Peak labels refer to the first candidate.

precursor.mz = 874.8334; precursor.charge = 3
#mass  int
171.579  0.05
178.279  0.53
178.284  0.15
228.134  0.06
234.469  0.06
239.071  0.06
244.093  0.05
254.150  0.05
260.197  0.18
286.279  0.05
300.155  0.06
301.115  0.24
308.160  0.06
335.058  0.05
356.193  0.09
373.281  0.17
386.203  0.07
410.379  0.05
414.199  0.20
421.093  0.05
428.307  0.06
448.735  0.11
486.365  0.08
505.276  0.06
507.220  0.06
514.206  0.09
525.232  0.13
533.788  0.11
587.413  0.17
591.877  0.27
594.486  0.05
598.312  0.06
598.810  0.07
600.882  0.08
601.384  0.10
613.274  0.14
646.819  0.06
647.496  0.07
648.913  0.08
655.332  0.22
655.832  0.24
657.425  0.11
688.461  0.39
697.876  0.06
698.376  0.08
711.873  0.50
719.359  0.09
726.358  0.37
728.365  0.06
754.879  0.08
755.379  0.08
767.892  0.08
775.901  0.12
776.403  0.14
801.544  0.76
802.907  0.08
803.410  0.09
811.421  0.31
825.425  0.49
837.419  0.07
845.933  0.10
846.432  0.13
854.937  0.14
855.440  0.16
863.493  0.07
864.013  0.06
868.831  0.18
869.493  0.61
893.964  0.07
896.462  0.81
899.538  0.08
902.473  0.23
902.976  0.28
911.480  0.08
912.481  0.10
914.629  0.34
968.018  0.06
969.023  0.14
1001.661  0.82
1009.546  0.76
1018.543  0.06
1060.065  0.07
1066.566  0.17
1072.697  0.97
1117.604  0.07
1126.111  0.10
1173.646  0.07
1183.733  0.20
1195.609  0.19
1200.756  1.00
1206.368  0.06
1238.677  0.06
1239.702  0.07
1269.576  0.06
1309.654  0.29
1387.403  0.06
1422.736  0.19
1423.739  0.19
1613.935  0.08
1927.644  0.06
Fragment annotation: y2 (260.197), y3 (373.281), y4 (486.365), y5 (587.413), y6 (688.461), y7 (801.544), y8 (914.629), y9 (1001.661), y10 (1072.697), y11 (1200.756), y11^2+ (600.882), y12^2+ (657.425), y15 (1613.935), y16^2+ (864.013), y17^2+ (899.538), b4 (514.206), b5 (613.274), b6 (726.358), b7 (825.425), b8 (896.462), b8^2+ (448.735), b9 (1009.546), b9^2+ (505.276), b10 (1066.566), b10^2+ (533.788), b11 (1195.609), b11^2+ (598.312), b12 (1309.654), b12^2+ (655.332), b13 (1422.736), b13^2+ (711.873), b14^2+ (775.901), b15^2+ (811.421), b16^2+ (854.937), b17^2+ (911.480), b18^2+ (968.018), b19^2+ (1018.543), y11-17 (1183.733), y11-18^2+ (591.877), y12-17^2+ (648.913), b12-17^2+ (646.819), b15-17^2+ (802.907), b16-18^2+ (845.933), b17-18^2+ (902.473), b20-18^2+ (1060.065), b22-17^2+ (1173.646), precursor-18^3+ (868.831), int NI (228.134), int EN (244.093), int IGE (300.155), int GEN (301.115), int NIQ (356.193), int IGEN (414.199), b11^2+ 13C (598.810), y11^2+ 13C (601.384), b12^2+ 13C (655.832), b14^2+ 13C (776.403), b15-17^2+ 13C (803.410), b16-18^2+ 13C (846.432), b16^2+ 13C (855.440), b17-18^2+ 13C (902.976), b13 13C (1423.739)
Peptide: NFDHVIVAIGENIQASILTTLILK, 0.99
Chemical formula: C120H200N30O35
Calculated mass: 2621.4792 Da
Mass error: -0.3 ppm
Cleavages seen: 19 of 23
Protein: Ktr system potassium uptake protein C (ktrC, P39760)
Position in protein: 66-89
Order taken from the database: N1-H4, L23-K24

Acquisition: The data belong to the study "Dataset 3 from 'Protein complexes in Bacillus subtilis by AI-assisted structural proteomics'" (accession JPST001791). The sample derives from Bacillus subtilis subsp. subtilis str. 168. Recorded for this sample: strain: 168; material: cells, soluble proteome; treatment: in-cell crosslinking with DSSO; extract: crosslinked peptides enriched by cation exchange and size exclusion chromatography. Protein digestion was performed with trypsin. What were the spectra measured on? Orbitrap Fusion Lumos.